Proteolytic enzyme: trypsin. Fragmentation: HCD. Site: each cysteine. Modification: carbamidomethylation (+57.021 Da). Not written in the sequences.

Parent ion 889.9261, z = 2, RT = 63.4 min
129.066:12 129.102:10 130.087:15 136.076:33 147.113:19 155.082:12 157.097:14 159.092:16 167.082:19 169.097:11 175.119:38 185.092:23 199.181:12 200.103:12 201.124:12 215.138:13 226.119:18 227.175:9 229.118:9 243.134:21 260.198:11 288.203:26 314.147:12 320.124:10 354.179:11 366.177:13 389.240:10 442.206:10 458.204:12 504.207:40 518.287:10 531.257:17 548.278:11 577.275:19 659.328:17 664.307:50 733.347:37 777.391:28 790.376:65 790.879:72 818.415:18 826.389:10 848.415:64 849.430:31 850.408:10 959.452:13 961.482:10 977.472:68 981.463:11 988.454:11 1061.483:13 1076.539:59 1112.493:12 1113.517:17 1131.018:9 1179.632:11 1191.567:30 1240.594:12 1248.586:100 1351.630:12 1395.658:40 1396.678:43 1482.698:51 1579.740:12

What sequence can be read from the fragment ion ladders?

The precursor at m/z 889.9261 with charge 2+ has a neutral mass of 1777.838 Da.

With water plus a proton (19.018) as the starting point, the y ladder from the C-terminus reads:
y1 175.119: +156.101 = R
y2 288.203: +113.084 = L/I
y4 577.275: +289.072 = a gap consistent with C(+57.02) + E
y5 664.307: +87.032 = S
y6 777.391: +113.084 = L/I
y8 977.472: +200.081 = a gap consistent with A + E
y9 1076.539: +99.067 = V
y10 1191.567: +115.028 = D
y11 1248.586: +57.019 = G
y12 1395.658: +147.072 = F
y13 1482.698: +87.040 = S
y14 1579.740: +97.042 = P
Difference between MH+ and the last y ion: 199.10 = a gap consistent with A + Q

From a start of one proton (1.007), the b ions read from the N-terminal end:
b ion 129.066: +128.059 = a gap consistent with Q, or A + G
b ion 200.103: +71.037 = A
b ion 531.257: +331.154 = a gap, not read here

That gives [128.059 Da]APSFGDV[200.081 Da]LS[289.072 Da]LR; these steps do not settle the rest. Read L as L or I.

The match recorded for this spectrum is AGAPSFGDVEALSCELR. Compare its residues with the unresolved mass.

AG accounts for the 128.059 gap (calc. 128.059).
EA accounts for the 200.081 gap (calc. 200.080).
C(+57.02)E accounts for the 289.072 gap (calc. 289.073).
Total: 1777.830 Da calculated, 1777.838 Da from the precursor.

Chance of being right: 99%
Ion assignments: {"y1": 175.119, "y2": 288.203, "y4": 577.275, "y5": 664.307, "y6": 777.391, "y8": 977.472, "y9": 1076.539, "y10": 1191.567, "y11": 1248.586, "y12": 1395.658, "y13": 1482.698, "y14": 1579.740, "y14²⁺": 790.376, "b2": 129.066, "b3": 200.103, "b6": 531.257, "b5-H2O": 366.177, "int(PS-CO)": 157.097, "int(PS-H2O)": 167.082, "int(AP)": 169.097, "int(PS)": 185.092, "int(LS)": 201.124, "int(EL-CO)": 215.138, "int(GAP)": 226.119, "int(VE)": 229.118, "int(EL)": 243.134, "int(FGD)": 320.124, "int(PSFGD)": 504.207, "y14²⁺ iso1": 790.879}